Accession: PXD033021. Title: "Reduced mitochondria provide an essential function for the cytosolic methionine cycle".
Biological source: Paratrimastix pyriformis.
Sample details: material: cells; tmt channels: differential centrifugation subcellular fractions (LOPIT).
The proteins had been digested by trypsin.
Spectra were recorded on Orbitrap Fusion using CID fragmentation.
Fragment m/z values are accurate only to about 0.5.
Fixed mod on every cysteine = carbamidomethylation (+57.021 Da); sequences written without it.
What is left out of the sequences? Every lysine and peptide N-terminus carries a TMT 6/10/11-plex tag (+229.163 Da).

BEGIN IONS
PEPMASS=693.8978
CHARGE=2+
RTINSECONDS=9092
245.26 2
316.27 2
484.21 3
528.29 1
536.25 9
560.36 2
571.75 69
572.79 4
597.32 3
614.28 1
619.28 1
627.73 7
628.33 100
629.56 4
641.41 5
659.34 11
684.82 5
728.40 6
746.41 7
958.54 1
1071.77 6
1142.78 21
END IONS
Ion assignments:
- 245.26: y2 +IL
- 316.27: y3 +A
- 560.36: b3 +GCI
- 659.34: b4 +V
- 746.41: b5 +S
- 958.54: b7 +PD
- 1071.77: b8 +I
- 1142.78: b9 +A
- 684.82: precursor-H2O++
Putative peptide: GCIVSPDIAIL
Certainty: high
Modifications: only the fixed ones; Calculated mass: 1385.7791 Da; Bonds covered: 6 of 10; Source protein: 40S ribosomal protein S6 (PAPYR_10162, A0ABQ8UC79); Location: 99-109; Taxon: Paratrimastix pyriformis; Cleavage: one end was not made by the enzyme